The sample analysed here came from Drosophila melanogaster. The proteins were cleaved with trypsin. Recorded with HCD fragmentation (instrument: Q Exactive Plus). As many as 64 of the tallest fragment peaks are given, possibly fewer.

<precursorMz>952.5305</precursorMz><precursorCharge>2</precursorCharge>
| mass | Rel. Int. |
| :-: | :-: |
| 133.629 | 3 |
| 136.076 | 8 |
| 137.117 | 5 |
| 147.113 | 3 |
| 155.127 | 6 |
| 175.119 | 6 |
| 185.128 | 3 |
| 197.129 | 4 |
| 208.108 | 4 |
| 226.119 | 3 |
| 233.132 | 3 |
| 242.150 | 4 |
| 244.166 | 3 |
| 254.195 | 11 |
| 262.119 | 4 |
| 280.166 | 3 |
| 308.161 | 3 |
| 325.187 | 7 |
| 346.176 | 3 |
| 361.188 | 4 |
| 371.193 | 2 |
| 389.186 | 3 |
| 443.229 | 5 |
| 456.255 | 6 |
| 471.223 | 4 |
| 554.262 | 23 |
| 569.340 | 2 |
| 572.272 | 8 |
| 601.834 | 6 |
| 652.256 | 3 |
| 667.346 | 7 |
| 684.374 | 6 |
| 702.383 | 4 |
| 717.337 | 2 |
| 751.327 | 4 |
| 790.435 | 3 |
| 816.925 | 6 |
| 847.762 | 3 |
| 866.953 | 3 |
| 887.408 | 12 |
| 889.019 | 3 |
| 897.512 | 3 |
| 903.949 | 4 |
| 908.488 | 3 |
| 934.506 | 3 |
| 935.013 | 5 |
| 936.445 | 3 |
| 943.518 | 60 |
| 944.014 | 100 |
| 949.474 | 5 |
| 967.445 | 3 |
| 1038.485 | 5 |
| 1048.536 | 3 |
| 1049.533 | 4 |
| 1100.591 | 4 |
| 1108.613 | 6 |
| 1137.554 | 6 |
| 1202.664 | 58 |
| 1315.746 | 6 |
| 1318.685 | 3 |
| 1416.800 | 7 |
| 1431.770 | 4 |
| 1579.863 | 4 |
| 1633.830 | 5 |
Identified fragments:
mz,ion
136.08,Imm-Y
137.12,y1-H2O
155.13,y1
197.13,internal PV
208.11,b2-H2O
226.12,b2
254.20,y2
308.16,b3-NH3
325.19,b3
456.26,y4
471.22,b4-NH3
569.34,y5
572.27,b5-NH3
601.83,y11(2+)
684.37,b6-H2O
702.38,b6
790.44,y14(2+)
816.93,b15-H2O(2+)
866.95,b16-NH3(2+)
897.51,y8
943.52,parent-H2O(2+)
944.01,parent-NH3(2+)
1202.66,y11
1315.75,y12
1318.69,b12-NH3
1416.80,y13
1431.77,b13-NH3
1579.86,y14
1633.83,b15-NH3
ID: QPVYTIPAHTNLISDVK(+8)
Assignment confidence: very likely, 90%
Elemental formula: C80[13C]6H138N20[15N]2O26
Calculated mass: 1903.0295 Da
Mass error: +8.9 ppm
Intensity explained: 68%
Backbone bonds with an ion: 10 of 16
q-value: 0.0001
Species: Drosophila melanogaster
Precursor neutral mass: 1903.046 Da
Stretches of unproven order: Q1-P2, P7-H9, T10-L12, S14-D15